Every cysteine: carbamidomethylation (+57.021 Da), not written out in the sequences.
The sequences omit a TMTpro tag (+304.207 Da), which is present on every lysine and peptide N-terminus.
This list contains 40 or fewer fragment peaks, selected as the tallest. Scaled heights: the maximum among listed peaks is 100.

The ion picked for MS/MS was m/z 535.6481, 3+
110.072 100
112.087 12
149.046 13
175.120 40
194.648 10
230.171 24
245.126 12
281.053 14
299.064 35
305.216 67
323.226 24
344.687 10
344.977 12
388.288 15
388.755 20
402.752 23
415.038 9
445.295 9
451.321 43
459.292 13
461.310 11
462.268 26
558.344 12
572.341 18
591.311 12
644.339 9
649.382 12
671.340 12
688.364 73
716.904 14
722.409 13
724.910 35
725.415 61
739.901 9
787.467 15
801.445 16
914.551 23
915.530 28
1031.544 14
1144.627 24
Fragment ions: 175.120 = y(1); 462.268 = y(4); 591.311 = y(5); 688.364 = y(6); 344.687 = y(6)^2+; 801.445 = y(7); 1031.544 = y(9); 1144.627 = y(10); 402.752 = b(4)^2+; 459.292 = b(5)^2+; 572.341 = b(7)^2+; 245.126 = y(2)-NH3; 671.340 = y(6)-NH3; 787.467 = b(4)-NH3; 112.087 = R-NH3 immonium; 305.216 = tag ion
Interpretation: RITEIPETVSR
ID confidence: 99%
Molecular formula: C63[13C]7H122N18[15N]2O22 | Matched intensity: 41% | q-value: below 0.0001 | Protein: Metabotropic glycine receptor (Gpr158, Q8C419) | Position in protein: 757-767 | Species: Mus musculus | Order not fixed by the main ion series: T3-E4, T8-S10

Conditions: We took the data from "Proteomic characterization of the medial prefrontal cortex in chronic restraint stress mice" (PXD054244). This one is from Mus musculus. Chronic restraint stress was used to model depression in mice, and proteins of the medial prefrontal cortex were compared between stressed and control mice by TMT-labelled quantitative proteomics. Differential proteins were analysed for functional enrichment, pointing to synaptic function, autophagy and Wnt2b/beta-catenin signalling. Sample conditions: material: medial prefrontal cortex. Protein cleavage by trypsin. MS instrument: Orbitrap Fusion Lumos.